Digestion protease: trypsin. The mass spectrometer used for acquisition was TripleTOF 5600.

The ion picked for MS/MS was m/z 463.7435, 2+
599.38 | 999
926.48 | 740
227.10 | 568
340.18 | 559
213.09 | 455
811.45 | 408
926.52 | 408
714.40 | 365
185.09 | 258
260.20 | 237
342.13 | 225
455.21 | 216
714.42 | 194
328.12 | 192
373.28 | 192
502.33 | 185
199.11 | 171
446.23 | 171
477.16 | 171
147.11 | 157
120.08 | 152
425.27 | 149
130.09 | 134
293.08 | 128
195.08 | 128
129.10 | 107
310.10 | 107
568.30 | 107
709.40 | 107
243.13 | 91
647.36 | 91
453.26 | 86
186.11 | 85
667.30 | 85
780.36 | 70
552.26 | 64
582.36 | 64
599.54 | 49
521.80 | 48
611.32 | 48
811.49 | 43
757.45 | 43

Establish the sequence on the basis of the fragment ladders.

The 2+ precursor ion, m/z 463.7435, has neutral mass 925.472 Da.

Series: y; read from: C-terminus; start: water plus a proton (19.018):
y1 147.11: +128.09 = K
y2 260.20: +113.09 = L/I
y3 373.28: +113.08 = L/I
y4 502.33: +129.05 = E
y5 599.38: +97.05 = P
y6 714.40: +115.02 = D
y7 811.45: +97.05 = P
From the last y ion to the intact peptide (MH+): 115.03 = D

Reading the b ions from the N-terminus, with a proton (1.007) as the start:
b2 213.09: +212.08 = maybe D + P; order not shown
b3 328.12: +115.03 = D
b(n) 667.30: +339.18 = residues left unassigned
The gap from the last b ion to the whole peptide (MH+, less water) is 241.17, which corresponds to maybe K + L/I; order not shown

DPDPELLK, calculated mass 925.476 Da, is the peptide that was matched. These steps cannot tell L from I.

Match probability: 99%
Peak identities:
130.09  y1-NH3
147.11  y1
185.09  a2
199.11  internal PE-CO
213.09  b2
227.10  internal PE
260.20  y2
328.12  b3
340.18  internal PEL
342.13  internal DPE
373.28  y3
455.21  internal DPEL
502.33  y4
599.38  y5
667.30  b6
714.40  y6
811.45  y7